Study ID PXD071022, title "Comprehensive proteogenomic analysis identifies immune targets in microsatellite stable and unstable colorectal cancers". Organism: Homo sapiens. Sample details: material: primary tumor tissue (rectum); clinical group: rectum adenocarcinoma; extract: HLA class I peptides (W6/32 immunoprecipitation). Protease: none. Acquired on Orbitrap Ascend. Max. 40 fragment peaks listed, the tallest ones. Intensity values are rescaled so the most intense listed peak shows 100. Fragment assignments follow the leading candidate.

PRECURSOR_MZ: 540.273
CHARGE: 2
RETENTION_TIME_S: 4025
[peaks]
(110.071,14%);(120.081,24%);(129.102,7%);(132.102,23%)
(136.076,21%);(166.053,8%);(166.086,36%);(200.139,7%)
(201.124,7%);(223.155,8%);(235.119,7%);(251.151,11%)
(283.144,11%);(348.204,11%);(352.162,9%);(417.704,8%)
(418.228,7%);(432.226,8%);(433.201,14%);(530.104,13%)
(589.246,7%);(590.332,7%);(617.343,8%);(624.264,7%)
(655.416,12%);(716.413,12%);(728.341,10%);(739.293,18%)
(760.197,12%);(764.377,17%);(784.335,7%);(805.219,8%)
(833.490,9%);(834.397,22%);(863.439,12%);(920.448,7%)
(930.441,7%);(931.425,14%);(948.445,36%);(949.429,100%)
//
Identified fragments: 132.102: y1 +L, 348.204: b3 +LPH, 590.332: b5 +IE, 834.397: b7 +ED, 417.704: b7(2+), 948.445: b8 +N, 949.429: y8-NH3, 930.441: b8-H2O, 931.425: b8-NH3, 920.448: a8, 223.155: int(HI-CO), 235.119: int(PH), 251.151: int(HI), 110.071: imm. H
First choice: LPHIEEDNL
Confidence: 98%
Competing matches: none in contention
Share of listed intensity explained: 46%
Protein: Translocation protein SEC63 homolog (SEC63, Q9UGP8)
Residues: 387-395